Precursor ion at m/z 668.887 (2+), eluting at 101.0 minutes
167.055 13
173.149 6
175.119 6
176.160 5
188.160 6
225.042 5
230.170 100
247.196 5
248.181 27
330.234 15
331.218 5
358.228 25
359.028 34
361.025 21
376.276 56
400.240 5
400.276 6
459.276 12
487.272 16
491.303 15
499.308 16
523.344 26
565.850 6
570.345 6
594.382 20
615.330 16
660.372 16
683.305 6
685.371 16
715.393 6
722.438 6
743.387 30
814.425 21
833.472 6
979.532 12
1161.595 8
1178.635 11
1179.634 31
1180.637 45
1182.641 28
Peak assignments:
376.276: y1 +K[TMT6plex]
523.344: y2 +F
594.382: y3 +A
722.438: y4 +Q
979.532: y6 +EQ
358.228: b1 +[TMT6plex]-Q
487.272: b2 +E
615.330: b3 +Q
743.387: b4 +Q
814.425: b5 +A
833.472: y5-NH3
330.234: a1
459.276: a2
715.393: a4
660.372: precursor-NH3^2
230.170: intact tag
Sequences that fit:
1. [TMT6plex]-QEQQAFK[TMT6plex] | 99%
Mods: a TMT 6/10/11-plex tag on the N-terminus and a TMT 6/10/11-plex tag on K7 | Formula: C54[13C]8H99N13[15N]2O17 | Explained intensity: 53% | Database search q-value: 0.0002 | Protein match: Cytoskeleton-associated protein 4 (CKAP4, Q07065) | Position in protein: 333-339 | Protein's organism: Homo sapiens | Stretches of unproven order: none

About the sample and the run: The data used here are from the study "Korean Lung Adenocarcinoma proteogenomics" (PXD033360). The specimen is from Homo sapiens. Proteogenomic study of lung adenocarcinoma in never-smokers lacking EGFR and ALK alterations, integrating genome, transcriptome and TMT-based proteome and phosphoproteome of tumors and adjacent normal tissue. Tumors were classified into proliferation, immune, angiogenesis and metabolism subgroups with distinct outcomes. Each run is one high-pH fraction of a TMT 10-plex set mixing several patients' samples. Sample details: material: lung tissue; clinical group: never-smoker lung adenocarcinoma without EGFR or ALK alteration; extract: tryptic peptides, high-pH reversed-phase fraction, global proteome; fraction: 10. Proteolysis was carried out with trypsin. The peptide ions were fragmented by HCD; the mass spectrometer was Q Exactive.